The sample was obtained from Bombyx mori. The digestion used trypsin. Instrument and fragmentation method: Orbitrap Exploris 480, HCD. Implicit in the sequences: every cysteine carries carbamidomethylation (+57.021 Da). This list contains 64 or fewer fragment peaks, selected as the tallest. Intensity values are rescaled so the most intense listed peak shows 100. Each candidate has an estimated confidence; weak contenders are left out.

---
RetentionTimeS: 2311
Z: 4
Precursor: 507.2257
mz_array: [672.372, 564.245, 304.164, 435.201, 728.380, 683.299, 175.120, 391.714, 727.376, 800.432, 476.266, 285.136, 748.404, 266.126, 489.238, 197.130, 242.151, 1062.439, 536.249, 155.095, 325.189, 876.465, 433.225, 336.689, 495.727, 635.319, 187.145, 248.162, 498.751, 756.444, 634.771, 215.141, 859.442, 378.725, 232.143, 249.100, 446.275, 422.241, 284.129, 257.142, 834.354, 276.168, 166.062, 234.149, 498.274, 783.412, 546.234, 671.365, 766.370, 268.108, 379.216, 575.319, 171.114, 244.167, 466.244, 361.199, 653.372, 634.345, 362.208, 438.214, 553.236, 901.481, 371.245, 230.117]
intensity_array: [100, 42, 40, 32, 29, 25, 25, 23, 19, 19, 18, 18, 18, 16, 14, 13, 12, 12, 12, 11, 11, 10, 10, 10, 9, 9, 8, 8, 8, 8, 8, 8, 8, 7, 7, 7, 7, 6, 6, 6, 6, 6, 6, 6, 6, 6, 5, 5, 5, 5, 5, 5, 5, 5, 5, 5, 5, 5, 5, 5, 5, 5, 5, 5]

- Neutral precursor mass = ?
  2024.874 Da, the result of (m/z minus 1.00728) times 4.

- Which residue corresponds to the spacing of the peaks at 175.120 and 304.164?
  For a gap of 129.044, the match is glutamate (E), with residue mass 129.043.

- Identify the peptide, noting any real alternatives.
  RYDEPPYDDRHYDER
ID confidence: 99%

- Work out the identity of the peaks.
  y1 = 175.12 | y2 = 304.16 | b3 = 435.20 | y6++ = 438.21 | y7++ = 495.73 | a4 = 536.25 | b4-H2O = 546.23 | y8++ = 553.24 | b4 = 564.25 | y9++ = 634.77 | y10++ = 683.30

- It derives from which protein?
  Bmp-2 (Q1G0N2), residues 182 to 196 (not unique: other genes encoding it, 4).

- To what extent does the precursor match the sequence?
  The calculated value is m/z 507.2226, and the resulting error is +6.1 ppm.

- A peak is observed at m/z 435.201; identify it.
  The signal at m/z 435.201 corresponds to b3, namely the first 3 residues (RYD), charge 1+.

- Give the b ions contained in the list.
  b3 and b4.